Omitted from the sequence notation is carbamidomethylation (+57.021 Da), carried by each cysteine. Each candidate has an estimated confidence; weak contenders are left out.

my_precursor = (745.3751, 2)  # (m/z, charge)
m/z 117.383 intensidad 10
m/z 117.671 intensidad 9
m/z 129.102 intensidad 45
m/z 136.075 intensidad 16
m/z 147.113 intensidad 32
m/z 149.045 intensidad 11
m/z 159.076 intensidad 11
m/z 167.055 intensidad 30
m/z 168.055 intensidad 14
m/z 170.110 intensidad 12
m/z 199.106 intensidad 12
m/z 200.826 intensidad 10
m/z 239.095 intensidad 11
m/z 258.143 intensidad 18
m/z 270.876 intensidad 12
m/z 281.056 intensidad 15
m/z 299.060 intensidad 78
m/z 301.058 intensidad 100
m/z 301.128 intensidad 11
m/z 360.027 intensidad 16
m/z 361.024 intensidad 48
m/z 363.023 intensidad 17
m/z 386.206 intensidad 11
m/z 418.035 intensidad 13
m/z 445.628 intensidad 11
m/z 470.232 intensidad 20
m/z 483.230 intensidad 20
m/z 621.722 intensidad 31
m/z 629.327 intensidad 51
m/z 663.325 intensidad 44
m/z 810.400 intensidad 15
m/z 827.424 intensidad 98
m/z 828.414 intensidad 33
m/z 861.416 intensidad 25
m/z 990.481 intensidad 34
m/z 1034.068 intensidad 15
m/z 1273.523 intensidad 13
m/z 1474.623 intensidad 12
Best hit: KANWYPTPEQQK [good]
Modified residues: none
Mass error: -0.3 ppm
Bond coverage: 4 of 11
Organism: Flavobacterium johnsoniae
Precursor neutral mass: 1488.736 Da
Order not shown by the fragments: K1-W4, P6-T7, P8-Q11
Explained peaks: 147.113 is y1; 629.327 is y5; 827.424 is y7; 990.481 is y8; 663.325 is b5; 861.416 is b7; 129.102 is y1-18; 258.143 is y2-17; 386.206 is y3-17; 810.400 is y7-17; 483.230 is b4-17; 136.075 is imm(Y)

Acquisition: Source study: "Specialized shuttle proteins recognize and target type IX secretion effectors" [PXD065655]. Origin (species): Flavobacterium johnsoniae. Recorded for this sample: strain: CJ1827 (streptomycin-resistant derivative of ATCC 17061); material: cell lysate; medium: Casitone Yeast Extract (CYE); extract: anti-GFP co-immunoprecipitation after DSSO cross-linking. Peptides were produced with trypsin as the protease. The instrument used was Q Exactive Plus. The peak lists were processed by MaxQuant, which moves fragments of known charge to their 1+ m/z.